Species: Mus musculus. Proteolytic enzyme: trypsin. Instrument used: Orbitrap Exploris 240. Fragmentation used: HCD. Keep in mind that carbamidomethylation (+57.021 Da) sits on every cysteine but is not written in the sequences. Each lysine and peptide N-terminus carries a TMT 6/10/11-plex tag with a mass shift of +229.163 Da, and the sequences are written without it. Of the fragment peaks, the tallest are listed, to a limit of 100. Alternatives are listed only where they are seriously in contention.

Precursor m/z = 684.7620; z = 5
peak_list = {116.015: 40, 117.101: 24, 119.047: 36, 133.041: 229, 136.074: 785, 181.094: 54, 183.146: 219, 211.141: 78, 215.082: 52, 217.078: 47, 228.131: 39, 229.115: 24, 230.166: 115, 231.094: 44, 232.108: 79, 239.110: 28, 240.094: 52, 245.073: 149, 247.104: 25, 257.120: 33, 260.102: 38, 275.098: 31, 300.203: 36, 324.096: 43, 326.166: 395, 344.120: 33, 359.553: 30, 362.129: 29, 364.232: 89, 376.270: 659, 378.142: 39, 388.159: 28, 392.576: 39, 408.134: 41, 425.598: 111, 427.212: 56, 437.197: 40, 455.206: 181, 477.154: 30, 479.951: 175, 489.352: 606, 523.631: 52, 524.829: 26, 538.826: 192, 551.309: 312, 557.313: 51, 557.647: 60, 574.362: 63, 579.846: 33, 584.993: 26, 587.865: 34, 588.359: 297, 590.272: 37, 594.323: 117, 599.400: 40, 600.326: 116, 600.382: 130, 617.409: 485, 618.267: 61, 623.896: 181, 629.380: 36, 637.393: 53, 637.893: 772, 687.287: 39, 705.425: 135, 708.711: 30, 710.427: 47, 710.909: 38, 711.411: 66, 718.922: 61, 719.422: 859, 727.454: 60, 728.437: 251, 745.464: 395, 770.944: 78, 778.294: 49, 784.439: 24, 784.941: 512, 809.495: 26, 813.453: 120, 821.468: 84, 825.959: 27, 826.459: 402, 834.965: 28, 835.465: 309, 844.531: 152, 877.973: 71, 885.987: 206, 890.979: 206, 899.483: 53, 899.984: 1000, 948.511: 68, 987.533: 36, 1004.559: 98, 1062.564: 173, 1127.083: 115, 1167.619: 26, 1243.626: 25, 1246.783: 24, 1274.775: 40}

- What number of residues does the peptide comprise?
  Its length is 22 residues.

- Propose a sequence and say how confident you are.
  1. KRGFEVVYMTEPIDEYCVQQLK (confidence 0.99)

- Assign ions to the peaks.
  376.270 y1; 489.352 y2; 617.409 y3; 745.464 y4; 844.531 y5; 1004.559 y6; 1167.619 y7; 538.826 b5^2; 359.553 b5^3; 588.359 b6^2; 392.576 b6^3; 1274.775 b7; 637.893 b7^2; 425.598 b7^3; 719.422 b8^2; 479.951 b8^3; 784.941 b9^2; 523.631 b9^3; 835.465 b10^2; 557.313 b10^3; 899.984 b11^2; 600.326 b11^3; 948.511 b12^2; 1062.564 b14^2; 708.711 b14^3; 1127.083 b15^2; 599.400 y3-H2O; 600.382 y3-NH3; 727.454 y4-H2O; 728.437 y4-NH3; 987.533 y6-NH3; 579.846 b6-NH3^2; 629.380 b7-NH3^2; 710.909 b8-NH3^2; 826.459 b10-H2O^2; 890.979 b11-H2O^2; 1246.783 a7; 183.146 PI-CO internal; 211.141 PI internal; 217.078 DE-CO internal; 228.131 VQ internal; 229.115 EV internal; 231.094 TE internal; 232.108 CV-CO internal; 245.073 DE internal; 257.120 QQ internal; 260.102 CV internal; 324.096 YC internal; 326.166 PID internal; 344.120 MTE-H2O internal; 362.129 MTE internal; 388.159 CVQ internal; 408.134 DEY internal; 455.206 EPID internal; 618.267 PIDEY internal; 778.294 PIDEYC internal; 133.041 Imm-C(cam); 136.074 Imm-Y; 230.166 tag ion; 557.647 b10^3 iso1; 711.411 b8-NH3^2 iso1

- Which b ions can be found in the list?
  b5, b6, b7, b8, b9, b10, b11, b12, b14 and b15.